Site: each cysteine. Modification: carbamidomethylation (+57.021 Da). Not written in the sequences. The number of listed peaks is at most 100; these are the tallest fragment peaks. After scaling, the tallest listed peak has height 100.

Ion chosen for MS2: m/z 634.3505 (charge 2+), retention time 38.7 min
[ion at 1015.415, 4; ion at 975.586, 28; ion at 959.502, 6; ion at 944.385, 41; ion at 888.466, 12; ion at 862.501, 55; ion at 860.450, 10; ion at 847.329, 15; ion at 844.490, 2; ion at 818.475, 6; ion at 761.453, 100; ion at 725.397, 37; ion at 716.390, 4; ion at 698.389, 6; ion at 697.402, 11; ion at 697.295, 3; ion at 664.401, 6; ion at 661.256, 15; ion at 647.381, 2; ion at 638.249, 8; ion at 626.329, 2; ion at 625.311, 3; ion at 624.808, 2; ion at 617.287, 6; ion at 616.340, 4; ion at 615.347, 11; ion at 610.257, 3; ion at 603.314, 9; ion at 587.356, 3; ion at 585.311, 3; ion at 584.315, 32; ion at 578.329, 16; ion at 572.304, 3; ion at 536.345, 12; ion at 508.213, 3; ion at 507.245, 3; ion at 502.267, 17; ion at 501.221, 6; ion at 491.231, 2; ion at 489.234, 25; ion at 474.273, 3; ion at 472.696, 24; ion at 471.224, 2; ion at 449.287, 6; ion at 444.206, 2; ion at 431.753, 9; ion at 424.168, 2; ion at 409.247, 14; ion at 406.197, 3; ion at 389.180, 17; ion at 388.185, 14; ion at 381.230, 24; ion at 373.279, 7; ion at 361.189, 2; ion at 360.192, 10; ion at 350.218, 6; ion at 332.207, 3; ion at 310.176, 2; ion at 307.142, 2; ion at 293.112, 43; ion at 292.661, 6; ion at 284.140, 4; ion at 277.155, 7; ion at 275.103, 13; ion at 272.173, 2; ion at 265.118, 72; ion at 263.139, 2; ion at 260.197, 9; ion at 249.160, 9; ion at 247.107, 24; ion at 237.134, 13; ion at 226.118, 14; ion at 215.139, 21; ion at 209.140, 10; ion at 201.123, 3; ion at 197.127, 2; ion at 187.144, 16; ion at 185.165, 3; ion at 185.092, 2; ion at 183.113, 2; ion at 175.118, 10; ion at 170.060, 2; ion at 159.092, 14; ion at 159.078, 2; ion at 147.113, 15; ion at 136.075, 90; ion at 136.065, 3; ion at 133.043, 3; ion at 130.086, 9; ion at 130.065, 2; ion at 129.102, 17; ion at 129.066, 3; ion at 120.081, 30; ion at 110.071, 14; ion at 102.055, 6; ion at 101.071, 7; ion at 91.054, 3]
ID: EYITPQYLLK (almost certain)
Mods: none; Chemical formula: C61H94N12O17; Precursor mass error: +0.4 ppm; Matched intensity: 57%; Bonds covered: 8 of 9; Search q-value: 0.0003; Neutral mass: 1266.686 Da
Peaks accounted for: 101.07 (Imm-Q), 102.06 (a1+), 129.10 (y1-H2O+), 130.09 (y1-NH3+), 136.08 (Imm-Y), 147.11 (y1+), 187.14 (int. IT-CO), 197.13 (int. IT-H2O), 215.14 (int. IT), 226.12 (int. PQ), 249.16 (int. YI-CO), 260.20 (y2+), 265.12 (a2+), 275.10 (b2-H2O+), 277.16 (int. YI), 293.11 (b2+), 373.28 (y3+), 381.23 (y6++), 388.19 (b3-H2O+), 389.18 (int. PQY), 406.20 (b3+), 431.75 (y7++), 489.23 (b4-H2O+), 502.27 (int. PQYL), 507.25 (b4+), 536.35 (y4+), 615.35 (int. PQYLL), 647.38 (y5-NH3+), 664.40 (y5+), 761.45 (y6+), 844.49 (y7-H2O+), 862.50 (y7+), 975.59 (y8+)
Likely co-fragmented peptide: HVLVEFYAPWCGHCK/3 at m/z 634.96, with 237.13 (b2+), 307.14 (y2+), 350.22 (b3+), 449.29 (b4+), 501.22 (y4+), 578.33 (b5+), 661.26 (y5+), 725.40 (b6+), 847.33 (y6+), 888.47 (b7+), 944.39 (y7+), 959.50 (b8+), 1015.42 (y8+)

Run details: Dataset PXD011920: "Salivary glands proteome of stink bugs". Proteins were digested with trypsin. The mass spectrometer used for acquisition was Q Exactive Plus.